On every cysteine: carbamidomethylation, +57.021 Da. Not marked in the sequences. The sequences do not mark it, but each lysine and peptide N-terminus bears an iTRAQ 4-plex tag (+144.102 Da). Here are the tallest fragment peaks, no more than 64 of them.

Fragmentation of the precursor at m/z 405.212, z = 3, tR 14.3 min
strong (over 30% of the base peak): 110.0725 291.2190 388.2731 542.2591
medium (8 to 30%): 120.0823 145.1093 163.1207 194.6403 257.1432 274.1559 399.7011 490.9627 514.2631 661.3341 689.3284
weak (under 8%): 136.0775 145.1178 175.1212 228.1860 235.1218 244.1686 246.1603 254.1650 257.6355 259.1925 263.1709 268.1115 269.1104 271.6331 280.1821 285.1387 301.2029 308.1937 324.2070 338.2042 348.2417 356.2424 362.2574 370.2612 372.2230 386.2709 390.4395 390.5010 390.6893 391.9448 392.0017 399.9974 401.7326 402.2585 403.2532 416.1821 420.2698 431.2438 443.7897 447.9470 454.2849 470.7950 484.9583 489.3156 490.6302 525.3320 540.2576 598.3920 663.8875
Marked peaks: y1 +K at 291.2190; y2 +P at 388.2731; y2²⁺ at 194.6403; y3 +H at 525.3320; y3²⁺ at 263.1709; b1 +E at 274.1559; b3 +MH at 542.2591; b3²⁺ at 271.6331; b4 +F at 689.3284; y2-H2O at 370.2612; a1 at 246.1603; a3 at 514.2631; a4 at 661.3341; HP internal at 235.1218; HF-CO internal at 257.1432; MH internal at 269.1104; HF internal at 285.1387; MHF internal at 416.1821; immonium H at 110.0725; immonium F at 120.0823
Top hit: EMHFHPK - 0.80

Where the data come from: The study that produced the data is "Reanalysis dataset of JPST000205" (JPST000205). The sample comes from Homo sapiens. Proteins were digested with trypsin. The instrument used was LTQ Orbitrap Velos.